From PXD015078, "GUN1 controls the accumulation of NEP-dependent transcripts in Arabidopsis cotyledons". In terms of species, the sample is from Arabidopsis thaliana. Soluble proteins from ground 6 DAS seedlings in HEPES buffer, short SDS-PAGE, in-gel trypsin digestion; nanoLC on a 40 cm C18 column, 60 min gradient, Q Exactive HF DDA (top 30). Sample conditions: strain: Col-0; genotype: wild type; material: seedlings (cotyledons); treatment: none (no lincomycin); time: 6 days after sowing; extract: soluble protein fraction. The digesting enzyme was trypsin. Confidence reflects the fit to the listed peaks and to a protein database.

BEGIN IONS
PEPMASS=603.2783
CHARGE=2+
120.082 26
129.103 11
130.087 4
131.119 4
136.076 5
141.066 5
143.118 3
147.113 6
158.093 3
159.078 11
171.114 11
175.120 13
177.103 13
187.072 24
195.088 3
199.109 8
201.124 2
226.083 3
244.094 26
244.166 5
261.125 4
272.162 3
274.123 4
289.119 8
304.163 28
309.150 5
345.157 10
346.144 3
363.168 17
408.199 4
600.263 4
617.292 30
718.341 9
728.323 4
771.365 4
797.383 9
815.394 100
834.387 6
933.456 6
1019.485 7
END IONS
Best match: GEGFPTPTDER
Certainty: very strong, 99%
Other candidates: none found
Mods: none
Share of listed intensity explained: 71%
Cleavages seen: 7 of 10
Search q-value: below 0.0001
Neutral mass: 1204.542 Da
Order taken from the database: G1-E2, P7-D9
Fragment annotation:
120.082 F immonium
158.093 y1-NH3+
159.078 a2+
171.114 internal PT-CO
175.120 y1+
187.072 b2+
199.109 internal PT
226.083 b3-H2O+
244.094 b3+
304.163 y2+
309.150 y5++
408.199 y7++
600.263 y5-NH3+
617.292 y5+
718.341 y6+
797.383 y7-H2O+
815.394 y7+
1019.485 y9+